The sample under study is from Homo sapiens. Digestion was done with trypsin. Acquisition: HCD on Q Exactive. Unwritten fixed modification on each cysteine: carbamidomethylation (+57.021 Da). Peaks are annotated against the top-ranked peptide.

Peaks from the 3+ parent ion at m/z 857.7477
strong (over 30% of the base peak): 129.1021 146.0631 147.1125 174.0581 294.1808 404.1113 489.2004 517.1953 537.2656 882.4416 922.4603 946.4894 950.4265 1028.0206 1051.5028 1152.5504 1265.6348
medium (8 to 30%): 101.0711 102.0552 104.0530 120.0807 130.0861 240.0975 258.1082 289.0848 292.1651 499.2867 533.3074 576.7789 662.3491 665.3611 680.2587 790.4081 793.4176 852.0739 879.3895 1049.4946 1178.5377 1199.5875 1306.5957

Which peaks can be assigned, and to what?
y1 (147.1125); y2 (294.1808); y4 (537.2656); y5 (665.3611); y6 (793.4176); y7 (922.4603); y8 (1051.5028); y9 (1152.5504); y9^2+ (576.7789); y10 (1265.6348); y15^2+ (882.4416); y16^2+ (946.4894); y17^2+ (1028.0206); y20^2+ (1199.5875); b1 (174.0581); b2 (289.0848); b3 (404.1113); b4 (517.1953); b5 (680.2587); b7 (879.3895); b8 (950.4265); b9 (1049.4946); b10 (1178.5377); b11 (1306.5957); y1-18 (129.1021); y1-17 (130.0861); a1 (146.0631); a4 (489.2004); parent-17^3+ (852.0739); internal EQ-18 (240.0975); internal EQ (258.1082); internal YK (292.1651); Imm-Q (101.0711); Imm-E (102.0552); Imm-M (104.0530); Imm-F (120.0807)

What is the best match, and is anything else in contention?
{"[Acetyl]-MDDIYKAAVEQLTEEQKNEFK": "near certain"}